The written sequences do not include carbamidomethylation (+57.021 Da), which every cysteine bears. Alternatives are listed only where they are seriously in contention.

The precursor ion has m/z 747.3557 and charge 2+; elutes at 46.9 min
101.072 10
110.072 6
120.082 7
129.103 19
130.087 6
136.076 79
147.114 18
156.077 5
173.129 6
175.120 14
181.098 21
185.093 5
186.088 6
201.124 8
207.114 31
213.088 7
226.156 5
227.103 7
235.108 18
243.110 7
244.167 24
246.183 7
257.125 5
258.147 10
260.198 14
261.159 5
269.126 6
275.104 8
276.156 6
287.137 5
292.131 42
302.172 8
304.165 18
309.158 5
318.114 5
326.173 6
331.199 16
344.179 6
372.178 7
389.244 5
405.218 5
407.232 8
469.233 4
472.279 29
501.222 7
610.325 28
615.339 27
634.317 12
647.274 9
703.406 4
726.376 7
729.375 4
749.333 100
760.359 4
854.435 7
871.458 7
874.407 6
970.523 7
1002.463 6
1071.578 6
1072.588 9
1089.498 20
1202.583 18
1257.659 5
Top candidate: YQISQNINNDER, 99%
PTMs: none
Calculated mass: 1492.6906 Da
Error: +4.2 ppm
Explained intensity: 29%
Cleavages seen: 8 of 11
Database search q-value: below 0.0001
Taxon: Candida albicans
Fragment ions:
175.120 → y(1) +R
304.165 → y(2) +E
647.274 → y(5) +NND
760.359 → y(6) +I
874.407 → y(7) +N
1002.463 → y(8) +Q
1089.498 → y(9) +S
1202.583 → y(10) +I
292.131 → b(2) +YQ
405.218 → b(3) +I
287.137 → y(2)-NH3
275.104 → b(2)-NH3
101.072 → immonium Q
136.076 → immonium Y
Probable second peptide in the scan: AYGQTVQQPEIEK [z=2] - y(1) 147.114, b(2) 235.108, y(2) 276.156, y(3) 389.244, y(5) 615.339, y(7) 871.458, y(8) 970.523, y(9) 1071.578

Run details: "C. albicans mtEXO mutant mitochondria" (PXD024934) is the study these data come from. The biological material was derived from Candida albicans. Conditions of this sample: material: isolated mitochondria; extract: FASP trypsin digest. Proteins were subjected to digestion with trypsin. Acquisition: HCD on LTQ Orbitrap Elite.